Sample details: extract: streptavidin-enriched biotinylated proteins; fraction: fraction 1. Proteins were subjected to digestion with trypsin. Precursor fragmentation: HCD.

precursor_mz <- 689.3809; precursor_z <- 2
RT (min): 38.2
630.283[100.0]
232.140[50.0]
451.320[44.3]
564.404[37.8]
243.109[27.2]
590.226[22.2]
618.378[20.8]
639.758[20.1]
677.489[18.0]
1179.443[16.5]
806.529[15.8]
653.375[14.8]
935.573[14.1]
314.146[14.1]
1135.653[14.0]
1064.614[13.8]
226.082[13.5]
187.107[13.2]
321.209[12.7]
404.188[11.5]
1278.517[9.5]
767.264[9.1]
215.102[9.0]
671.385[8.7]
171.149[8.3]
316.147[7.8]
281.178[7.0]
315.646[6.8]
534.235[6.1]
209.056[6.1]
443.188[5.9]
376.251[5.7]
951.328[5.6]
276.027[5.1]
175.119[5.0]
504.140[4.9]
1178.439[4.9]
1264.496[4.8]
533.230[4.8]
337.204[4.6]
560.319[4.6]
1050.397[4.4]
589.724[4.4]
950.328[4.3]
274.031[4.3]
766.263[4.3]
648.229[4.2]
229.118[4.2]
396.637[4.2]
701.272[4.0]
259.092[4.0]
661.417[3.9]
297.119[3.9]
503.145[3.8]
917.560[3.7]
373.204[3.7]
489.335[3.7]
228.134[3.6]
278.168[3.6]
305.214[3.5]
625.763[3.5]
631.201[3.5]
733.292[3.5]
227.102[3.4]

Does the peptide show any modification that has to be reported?
Yes, the peptide carries a TMTpro tag on K9.

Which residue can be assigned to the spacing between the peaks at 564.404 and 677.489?
The interval measures 113.085 and matches leucine or isoleucine (L/I), residue mass 113.084.

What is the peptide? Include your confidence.
NQAEEELIK[TMTpro]
Reliability: very strong
Could also be: none close

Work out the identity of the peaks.
451.320 -> y_1; 564.404 -> y_2; 677.489 -> y_3; 806.529 -> y_4; 935.573 -> y_5; 1064.614 -> y_6; 1135.653 -> y_7; 243.109 -> b_2; 314.146 -> b_3; 443.188 -> b_4; 701.272 -> b_6; 917.560 -> y_5-H2O; 226.082 -> b_2-NH3; 297.119 -> b_3-NH3; 305.214 -> intact tag

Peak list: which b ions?
b2, b3, b4 and b6.